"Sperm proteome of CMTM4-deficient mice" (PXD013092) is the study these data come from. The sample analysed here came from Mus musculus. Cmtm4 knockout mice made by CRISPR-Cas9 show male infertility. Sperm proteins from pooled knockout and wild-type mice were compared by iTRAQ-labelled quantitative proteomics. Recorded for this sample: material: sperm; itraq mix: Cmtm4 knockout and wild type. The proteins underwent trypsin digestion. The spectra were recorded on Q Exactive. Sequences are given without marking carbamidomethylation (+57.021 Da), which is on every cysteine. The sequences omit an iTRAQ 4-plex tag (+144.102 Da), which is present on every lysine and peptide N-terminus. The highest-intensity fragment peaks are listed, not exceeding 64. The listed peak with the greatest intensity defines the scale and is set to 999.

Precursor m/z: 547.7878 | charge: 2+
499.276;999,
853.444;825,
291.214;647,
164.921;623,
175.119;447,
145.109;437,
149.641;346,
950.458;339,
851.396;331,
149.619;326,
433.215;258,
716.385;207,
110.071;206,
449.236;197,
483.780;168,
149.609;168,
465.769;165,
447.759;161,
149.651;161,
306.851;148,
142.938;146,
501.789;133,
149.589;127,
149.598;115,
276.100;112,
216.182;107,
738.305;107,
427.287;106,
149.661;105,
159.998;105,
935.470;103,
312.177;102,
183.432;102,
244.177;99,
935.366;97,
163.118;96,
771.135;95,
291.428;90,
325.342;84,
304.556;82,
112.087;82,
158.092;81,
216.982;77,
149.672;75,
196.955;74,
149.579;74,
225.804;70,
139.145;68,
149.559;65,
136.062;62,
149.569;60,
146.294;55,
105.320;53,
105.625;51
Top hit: VLCEHHR
Estimated confidence: very high
Molecular formula: C43[13C]3H75N16[15N]O12S; Calculated mass: 1093.5573 Da; Intensity explained: 31%; Bonds covered: 5 of 6; Protein match: Low-density lipoprotein receptor-related protein 2 (Lrp2, A2ARV4); Residues: 3589-3595; Neutral mass: 1093.561 Da; Order not fixed by the main ion series: C3-E4
Fragment matches:
ion	m/z
b_3-18	499.28
y_1	175.12
cleaved tag	145.11
y_6	851.40
Imm-H	110.07
y_3	449.24
a_1	216.18
y_5	738.31
y_2	312.18
b_1	244.18
Imm-R-17	112.09
y_1-17	158.09